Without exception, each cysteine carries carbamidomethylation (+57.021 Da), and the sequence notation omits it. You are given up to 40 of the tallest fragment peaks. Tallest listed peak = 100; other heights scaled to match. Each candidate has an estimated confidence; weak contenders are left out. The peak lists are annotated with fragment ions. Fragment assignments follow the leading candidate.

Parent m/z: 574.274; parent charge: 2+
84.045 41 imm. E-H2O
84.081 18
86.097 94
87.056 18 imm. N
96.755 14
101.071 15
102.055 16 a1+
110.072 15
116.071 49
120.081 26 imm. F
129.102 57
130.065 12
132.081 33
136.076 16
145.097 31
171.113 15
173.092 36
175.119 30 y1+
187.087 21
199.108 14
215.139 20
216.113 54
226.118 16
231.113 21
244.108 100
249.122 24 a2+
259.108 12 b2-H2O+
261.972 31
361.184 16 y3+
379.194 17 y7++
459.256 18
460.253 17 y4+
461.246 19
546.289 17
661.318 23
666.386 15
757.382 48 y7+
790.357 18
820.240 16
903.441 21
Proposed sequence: EFNPAEVGER (confidence 85%)
Chemical formula: C49H74N14O18
Calculated mass: 1146.5306 Da
Backbone bonds with an ion: 4 of 9
From protein: leucine--tRNA ligase (TRIADDRAFT_61696, B3SBQ2)
Order not shown by the fragments: E1-N3, P4-E6, G8-E9
Likely interfering peptide: GWLEDSPNTK, charge 2, m/z 573.78; its peaks: 244.108: b2+ | 459.256: y4+ | 546.289: y5+ | 661.318: y6+ | 790.357: y7+ | 903.441: y8+

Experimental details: Sample: Trichoplax sp. H2. Experimental condition: material: whole animals. Protease used: trypsin. Tandem mass spectra were obtained on Q Exactive by means of HCD fragmentation.